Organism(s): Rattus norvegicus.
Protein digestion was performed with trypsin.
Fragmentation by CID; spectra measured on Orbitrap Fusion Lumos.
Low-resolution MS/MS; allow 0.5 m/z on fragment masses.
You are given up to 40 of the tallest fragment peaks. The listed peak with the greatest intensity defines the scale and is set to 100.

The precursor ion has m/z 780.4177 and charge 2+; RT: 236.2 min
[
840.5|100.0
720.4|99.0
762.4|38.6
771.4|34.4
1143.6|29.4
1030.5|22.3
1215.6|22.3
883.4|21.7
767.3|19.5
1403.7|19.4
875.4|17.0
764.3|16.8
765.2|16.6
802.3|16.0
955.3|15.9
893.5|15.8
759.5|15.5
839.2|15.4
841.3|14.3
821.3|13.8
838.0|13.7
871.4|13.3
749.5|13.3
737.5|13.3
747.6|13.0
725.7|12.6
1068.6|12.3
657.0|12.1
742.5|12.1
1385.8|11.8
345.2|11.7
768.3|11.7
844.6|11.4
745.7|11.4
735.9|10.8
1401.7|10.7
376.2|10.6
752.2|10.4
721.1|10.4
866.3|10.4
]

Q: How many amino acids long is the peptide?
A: Number of residues: 10.

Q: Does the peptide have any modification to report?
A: Yes, as follows: a TMT 6/10/11-plex tag on the N-terminus.

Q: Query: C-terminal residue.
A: Arginine, i.e. R.

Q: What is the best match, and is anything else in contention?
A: [TMT6plex]-DFIDYFLIER, 0.99

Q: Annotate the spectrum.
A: 840.5 -> y6 | 955.3 -> y7 | 1068.6 -> y8 | 1215.6 -> y9 | 345.2 -> b1 | 720.4 -> b4 | 883.4 -> b5 | 1030.5 -> b6 | 1143.6 -> b7 | 1385.8 -> b9 | 771.4 -> precursor-H2O²⁺ | 841.3 -> y6 isotope

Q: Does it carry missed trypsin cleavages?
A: Zero missed sites.